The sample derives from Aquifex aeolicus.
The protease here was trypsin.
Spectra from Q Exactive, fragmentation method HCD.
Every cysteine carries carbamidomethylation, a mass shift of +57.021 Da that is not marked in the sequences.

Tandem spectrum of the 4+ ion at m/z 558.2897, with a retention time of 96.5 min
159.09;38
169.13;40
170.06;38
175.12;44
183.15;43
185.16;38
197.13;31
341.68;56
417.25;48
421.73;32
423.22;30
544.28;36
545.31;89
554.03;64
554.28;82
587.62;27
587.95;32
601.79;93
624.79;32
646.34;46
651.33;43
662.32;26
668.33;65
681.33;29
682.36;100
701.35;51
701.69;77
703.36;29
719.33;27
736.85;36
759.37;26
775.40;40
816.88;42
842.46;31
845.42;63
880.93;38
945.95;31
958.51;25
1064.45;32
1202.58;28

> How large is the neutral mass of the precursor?
It is 2229.130 Da, since (m/z − 1.00728) × 4 gives that value.

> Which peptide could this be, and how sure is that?
KVIEKDDTVDELYHQLER (confidence 0.99)

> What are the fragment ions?
y1	175.12
y3	417.25
y4	545.31
y5	682.36
y5^2	341.68
y6	845.42
y6^2	423.22
y7	958.51
y8^2	544.28
y9	1202.58
y9^2	601.79
y10^2	651.33
y12^2	759.37
y13^2	816.88
y14^2	880.93
y14^3	587.62
y16^3	668.33
y17^3	701.35
parent-NH3^4	554.03
parent-NH3^4 M+1	554.28
y14^3 M+1	587.95
y17^3 M+1	701.69

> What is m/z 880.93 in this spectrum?
The peak at m/z 880.93 belongs to y14^2, i.e. the last 14 residues (KDDTVDELYHQLER), charge 2+.

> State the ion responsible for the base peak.
m/z 682.36 is identified as y5, representing the last 5 residues (HQLER), charge 1+.